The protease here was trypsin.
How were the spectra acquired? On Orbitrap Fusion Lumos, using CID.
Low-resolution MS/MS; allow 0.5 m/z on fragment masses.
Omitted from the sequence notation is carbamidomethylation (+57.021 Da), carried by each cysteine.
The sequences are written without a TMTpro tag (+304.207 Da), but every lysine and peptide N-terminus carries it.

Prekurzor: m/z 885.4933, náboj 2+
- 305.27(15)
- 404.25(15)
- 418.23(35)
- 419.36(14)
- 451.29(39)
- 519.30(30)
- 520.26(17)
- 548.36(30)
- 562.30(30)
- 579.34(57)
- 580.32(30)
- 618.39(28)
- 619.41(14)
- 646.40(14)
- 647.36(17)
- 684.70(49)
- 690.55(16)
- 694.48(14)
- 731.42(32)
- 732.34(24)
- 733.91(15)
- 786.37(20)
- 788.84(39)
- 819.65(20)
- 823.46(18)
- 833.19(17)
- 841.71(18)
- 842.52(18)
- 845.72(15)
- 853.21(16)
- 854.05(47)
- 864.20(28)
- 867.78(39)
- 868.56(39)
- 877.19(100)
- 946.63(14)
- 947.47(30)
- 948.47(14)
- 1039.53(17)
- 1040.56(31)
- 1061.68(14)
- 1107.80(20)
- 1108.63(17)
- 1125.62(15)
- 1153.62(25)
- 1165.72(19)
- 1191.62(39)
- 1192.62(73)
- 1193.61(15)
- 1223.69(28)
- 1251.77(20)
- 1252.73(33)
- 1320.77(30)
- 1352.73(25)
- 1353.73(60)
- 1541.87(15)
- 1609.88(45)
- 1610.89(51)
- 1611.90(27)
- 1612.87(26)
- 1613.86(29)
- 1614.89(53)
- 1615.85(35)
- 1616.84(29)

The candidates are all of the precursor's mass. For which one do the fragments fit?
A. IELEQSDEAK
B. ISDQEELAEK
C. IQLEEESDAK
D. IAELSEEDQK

The peptide is IAELSEEDQK (D).

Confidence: firm
Marked peaks:
ion	m/z
b1	418.23
b1 M+1	419.36
y1	451.29
y2-NH3	562.30
y2	579.34
b3	618.39
b3 M+1	619.41
y3	694.48
b4	731.42
y4	823.46
b6	947.47
b6 M+1	948.47
y6	1039.53
b8	1191.62
y9	1352.73